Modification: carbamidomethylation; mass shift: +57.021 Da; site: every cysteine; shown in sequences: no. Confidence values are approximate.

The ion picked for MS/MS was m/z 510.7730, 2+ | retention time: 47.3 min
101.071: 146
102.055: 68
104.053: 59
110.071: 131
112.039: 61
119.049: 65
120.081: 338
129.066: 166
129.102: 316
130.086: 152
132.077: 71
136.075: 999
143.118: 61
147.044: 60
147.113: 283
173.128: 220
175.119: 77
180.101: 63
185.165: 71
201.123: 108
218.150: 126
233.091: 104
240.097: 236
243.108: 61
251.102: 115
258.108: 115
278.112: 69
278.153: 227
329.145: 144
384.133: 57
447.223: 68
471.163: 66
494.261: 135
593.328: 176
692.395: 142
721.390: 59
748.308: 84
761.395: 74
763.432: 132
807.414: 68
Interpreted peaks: y1 = 147.113, y2 = 218.150, y4 = 494.261, y5 = 593.328, y6 = 692.395, y7 = 763.432, b2 = 258.108, b3 = 329.145, y1-H2O = 129.102, y1-NH3 = 130.086, y2-NH3 = 201.123, b2-H2O = 240.097, a1 = 102.055, internal-VFEA = 447.223, imm. Q = 101.071, imm. F = 120.081
Putative peptide: [Acetyl]-SQAVVFEAK
Chance of being right: 0.99
Mods: acetylation on the N-terminus | Formula: C46H73N11O15 | Bond coverage: 6 of 8 | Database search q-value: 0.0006 | Protein: 5-formyltetrahydrofolate cyclo-ligase (LOC116292055, A0A6P8HFG4) | Precursor neutral mass: 1019.531 Da

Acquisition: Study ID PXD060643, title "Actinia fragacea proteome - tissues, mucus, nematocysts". The sample was taken from Actinia fragacea. Experimental condition: material: nematocysts; extract: SDT buffer protein extract, trypsin digest. The protease here was trypsin. Spectra from Q Exactive HF.